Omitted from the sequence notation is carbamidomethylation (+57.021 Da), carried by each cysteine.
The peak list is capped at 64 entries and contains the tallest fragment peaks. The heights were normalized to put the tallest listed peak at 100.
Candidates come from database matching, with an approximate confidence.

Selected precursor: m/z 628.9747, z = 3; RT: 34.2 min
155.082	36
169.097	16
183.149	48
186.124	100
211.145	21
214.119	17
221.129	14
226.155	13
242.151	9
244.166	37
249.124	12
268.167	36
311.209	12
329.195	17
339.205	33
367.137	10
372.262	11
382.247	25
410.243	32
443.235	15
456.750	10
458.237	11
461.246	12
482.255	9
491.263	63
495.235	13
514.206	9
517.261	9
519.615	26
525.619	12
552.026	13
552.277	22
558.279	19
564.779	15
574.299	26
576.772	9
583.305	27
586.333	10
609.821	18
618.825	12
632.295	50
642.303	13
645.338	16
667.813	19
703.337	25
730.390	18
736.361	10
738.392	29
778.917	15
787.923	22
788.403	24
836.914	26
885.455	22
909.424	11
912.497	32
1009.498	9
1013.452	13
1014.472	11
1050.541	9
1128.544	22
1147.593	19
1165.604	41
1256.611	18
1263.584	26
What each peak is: 244.166 is y2; 372.262 is y3; 738.392 is y7; 885.455 is y8; 443.235 is y8++; 1128.544 is y11; 564.779 is y11++; 1256.611 is y13; 226.155 is y2-H2O
Sequence: SKDQAVGAGGEFGGHDKPK
Reliability: likely, 80%
Measured neutral mass: 1883.902 Da

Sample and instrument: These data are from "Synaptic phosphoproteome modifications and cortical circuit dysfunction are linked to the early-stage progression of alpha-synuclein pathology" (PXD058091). Taxon: Mus musculus. Conditions of this sample: strain: C57; material: sensorimotor cortex homogenate; treatment: alpha-synuclein preformed fibrils; time: 3 months post-injection; extract: phosphopeptide enrichment (PolyMAC). The enzyme used for digestion was trypsin. Setup: Orbitrap Fusion Lumos, HCD.